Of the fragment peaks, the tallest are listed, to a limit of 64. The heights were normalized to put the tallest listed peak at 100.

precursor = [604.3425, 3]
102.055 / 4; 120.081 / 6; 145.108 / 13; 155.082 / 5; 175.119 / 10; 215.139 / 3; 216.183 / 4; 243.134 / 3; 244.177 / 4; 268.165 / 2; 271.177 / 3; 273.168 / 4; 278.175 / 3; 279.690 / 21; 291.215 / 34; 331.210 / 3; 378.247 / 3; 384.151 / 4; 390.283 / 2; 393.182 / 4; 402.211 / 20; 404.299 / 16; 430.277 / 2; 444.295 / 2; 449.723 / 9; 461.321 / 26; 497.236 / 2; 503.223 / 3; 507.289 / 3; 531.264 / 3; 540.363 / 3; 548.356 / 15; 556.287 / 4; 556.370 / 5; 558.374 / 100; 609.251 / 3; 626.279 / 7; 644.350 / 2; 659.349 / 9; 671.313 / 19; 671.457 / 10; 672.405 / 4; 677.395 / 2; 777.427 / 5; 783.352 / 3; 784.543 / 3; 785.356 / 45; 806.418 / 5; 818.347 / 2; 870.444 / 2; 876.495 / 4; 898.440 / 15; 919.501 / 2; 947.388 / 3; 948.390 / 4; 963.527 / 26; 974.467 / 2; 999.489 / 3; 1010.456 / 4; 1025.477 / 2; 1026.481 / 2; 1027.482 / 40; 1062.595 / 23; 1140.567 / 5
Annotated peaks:
291.215	y1 +K[iTRAQ4plex]
404.299	y2 +L
461.321	y3 +G
558.374	y4 +P
279.690	y4^2+
671.457	y5 +L
784.543	y6 +I
273.168	b1 +[iTRAQ4plex]-Q
402.211	b2 +E
556.287	b4 +PG
671.313	b5 +D
785.356	b6 +N
898.440	b7 +L
1027.482	b8 +E
1140.567	b9 +I
444.295	y3-NH3
540.363	y4-H2O
271.177	y4-NH3^2+
1010.456	b8-NH3
870.444	a7
999.489	a8
155.082	int. PG
215.139	int. LE-CO
243.134	int. LE
268.165	int. LPG
384.151	int. PGDN
497.236	int. PGDNL
626.279	int. PGDNLE
102.055	imm. E
145.108	whole tag
Likeliest peptide: [iTRAQ4plex]-QEPGDNLEILPGLK[iTRAQ4plex] (99%)
Modifications: an iTRAQ 4-plex tag on the N-terminus and an iTRAQ 4-plex tag on K14 | Monoisotopic mass: 1810.0080 Da | Mass error: -1.3 ppm | Explained intensity: 70% | Bonds covered: 12 of 13 | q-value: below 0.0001 | From protein: Epididymal secretory glutathione peroxidase (Gpx5, P21765) | Protein positions: 107-120 | Precursor neutral mass: 1810.006 Da

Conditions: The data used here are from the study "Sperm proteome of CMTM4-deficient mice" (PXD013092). Derived from Mus musculus. Sample conditions: material: sperm; itraq mix: Cmtm4 knockout and wild type. The peptides come from proteins digested with trypsin. MS instrument: Q Exactive.